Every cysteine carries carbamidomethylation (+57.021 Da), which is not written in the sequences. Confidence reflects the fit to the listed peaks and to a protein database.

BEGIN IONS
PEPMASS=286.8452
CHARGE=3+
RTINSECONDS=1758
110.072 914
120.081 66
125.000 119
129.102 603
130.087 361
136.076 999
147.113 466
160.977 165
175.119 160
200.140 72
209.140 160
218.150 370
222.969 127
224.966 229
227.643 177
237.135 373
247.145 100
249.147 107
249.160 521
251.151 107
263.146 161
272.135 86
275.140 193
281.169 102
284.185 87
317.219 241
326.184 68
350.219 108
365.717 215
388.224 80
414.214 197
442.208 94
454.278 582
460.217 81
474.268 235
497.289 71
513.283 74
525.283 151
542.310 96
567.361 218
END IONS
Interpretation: KYIHVAK (99%)
Chemical formula: C41H67N11O9
Calculated mass: 857.5123 Da
Bond coverage: 6 of 6
Protein match: DNA replication licensing factor MCM3 (MCM3, P25205)
Position in protein: 570-576
Order not shown by the fragments: none
Interpreted peaks:
y1+ +K 147.11
y2+ +A 218.15
y3+ +V 317.22
y4+ +H 454.28
y4++ 227.64
y5+ +I 567.36
y5++ 284.19
y6++ +Y 365.72
b4+ 542.31
y1-H2O+ 129.10
y1-NH3+ 130.09
y2-H2O+ 200.14
b2-NH3+ 275.14
b3-NH3+ 388.22
b4-NH3+ 525.28
b4-NH3++ 263.15
precursor-NH3+++ 281.17
internal HV-CO 209.14
internal HV 237.14
internal IH 251.15
internal IHV 350.22
internal YIH 414.21
internal YIHV 513.28
imm. H 110.07
imm. Y 136.08

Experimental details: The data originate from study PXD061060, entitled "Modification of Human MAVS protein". The material is from Homo sapiens. The protease here was trypsin. Instrument: Orbitrap Exploris 480, HCD.